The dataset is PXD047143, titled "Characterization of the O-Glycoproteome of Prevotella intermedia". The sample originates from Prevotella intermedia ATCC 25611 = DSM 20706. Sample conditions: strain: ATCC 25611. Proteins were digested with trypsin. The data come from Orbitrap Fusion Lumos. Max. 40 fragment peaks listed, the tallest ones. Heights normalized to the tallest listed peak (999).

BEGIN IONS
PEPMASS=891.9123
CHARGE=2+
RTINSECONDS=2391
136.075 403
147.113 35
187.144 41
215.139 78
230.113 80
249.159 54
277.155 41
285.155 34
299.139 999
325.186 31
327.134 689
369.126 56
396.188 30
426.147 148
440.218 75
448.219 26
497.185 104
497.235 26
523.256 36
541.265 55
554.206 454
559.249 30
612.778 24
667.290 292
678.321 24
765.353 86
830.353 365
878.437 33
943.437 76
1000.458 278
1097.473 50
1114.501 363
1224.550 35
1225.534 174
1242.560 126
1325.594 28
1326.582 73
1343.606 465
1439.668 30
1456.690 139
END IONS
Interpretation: YYITQNGLYLGAGC(+119.00)K [fairly high]
Molecular formula: C79H119N19O24S2
Precursor mass error: -0.9 ppm
Matched intensity: 96%
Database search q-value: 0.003
Peak labels:
299.139: a2
327.134: b2
1343.606: y12
554.206: y5
136.075: immonium Y
830.353: y7
1114.501: y10
667.290: y6
1000.458: y9
1225.534: y11-NH3
426.147: y3
1456.690: y13
1242.560: y11
497.185: y4
765.353: b6-H2O
230.113: internal TQ
215.139: internal IT
943.437: y8
440.218: b3
1326.582: y12-NH3
369.126: y2
541.265: b4
249.159: internal YI-CO
1097.473: y10-NH3
277.155: internal YI
187.144: internal IT-CO
523.256: b4-H2O
147.113: y1
285.155: internal NGL
1439.668: y13-NH3
1325.594: y12-H2O
448.219: internal NGLY